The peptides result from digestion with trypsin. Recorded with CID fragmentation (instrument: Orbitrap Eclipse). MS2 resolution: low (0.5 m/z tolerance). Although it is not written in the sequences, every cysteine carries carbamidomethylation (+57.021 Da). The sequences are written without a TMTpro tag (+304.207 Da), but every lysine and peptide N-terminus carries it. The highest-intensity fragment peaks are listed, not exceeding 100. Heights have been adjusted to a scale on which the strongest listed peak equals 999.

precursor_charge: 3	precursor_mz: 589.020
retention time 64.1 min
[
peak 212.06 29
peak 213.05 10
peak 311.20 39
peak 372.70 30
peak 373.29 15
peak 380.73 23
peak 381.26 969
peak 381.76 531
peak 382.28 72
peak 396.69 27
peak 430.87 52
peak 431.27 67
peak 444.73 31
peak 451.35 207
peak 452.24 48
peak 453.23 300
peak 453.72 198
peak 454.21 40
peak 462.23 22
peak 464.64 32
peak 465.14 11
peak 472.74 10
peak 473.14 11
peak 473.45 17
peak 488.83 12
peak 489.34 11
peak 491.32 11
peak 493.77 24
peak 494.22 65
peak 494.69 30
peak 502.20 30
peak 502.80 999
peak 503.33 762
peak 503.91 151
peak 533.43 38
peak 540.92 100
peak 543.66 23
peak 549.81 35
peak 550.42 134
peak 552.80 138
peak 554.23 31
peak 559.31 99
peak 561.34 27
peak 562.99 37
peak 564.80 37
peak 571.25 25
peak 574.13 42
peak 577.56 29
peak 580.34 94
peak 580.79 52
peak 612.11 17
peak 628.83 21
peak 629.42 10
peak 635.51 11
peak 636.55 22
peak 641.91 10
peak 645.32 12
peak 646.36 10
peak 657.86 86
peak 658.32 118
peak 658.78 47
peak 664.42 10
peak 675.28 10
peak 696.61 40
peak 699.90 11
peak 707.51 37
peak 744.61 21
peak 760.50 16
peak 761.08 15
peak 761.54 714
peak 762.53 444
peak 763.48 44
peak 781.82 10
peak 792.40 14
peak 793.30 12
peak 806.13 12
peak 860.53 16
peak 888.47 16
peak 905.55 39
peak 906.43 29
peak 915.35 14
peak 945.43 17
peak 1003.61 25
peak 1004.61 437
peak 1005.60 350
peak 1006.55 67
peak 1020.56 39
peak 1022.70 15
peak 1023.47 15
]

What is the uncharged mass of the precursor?
Using (m/z − 1.00728) × 3, the mass is 1764.038 Da.

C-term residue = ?
Lysine (K)

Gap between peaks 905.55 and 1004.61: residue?
The two peaks differ by 99.06; this matches valine (V), residue mass 99.07.

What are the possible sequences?
SGTNQLVPNVK (prob. 0.99)

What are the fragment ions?
381.26 [y4++]; 430.87 [y5++]; 451.35 [y1+]; 452.24 [y1+ 13C]; 453.23 [b6++]; 502.80 [b7++]; 533.43 [y2-NH3+]; 550.42 [y2+]; 658.32 [b10++]; 761.54 [y4+]; 762.53 [y4+ 13C]; 905.55 [b6+]; 906.43 [b6+ 13C]; 1004.61 [b7+]; 1005.60 [b7+ 13C]

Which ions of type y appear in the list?
y1, y2, y4 and y5.

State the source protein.
Uncharacterized protein (KY5_7900c, A0A291QMY5), residues 279 to 289.

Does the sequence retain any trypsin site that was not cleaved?
Zero.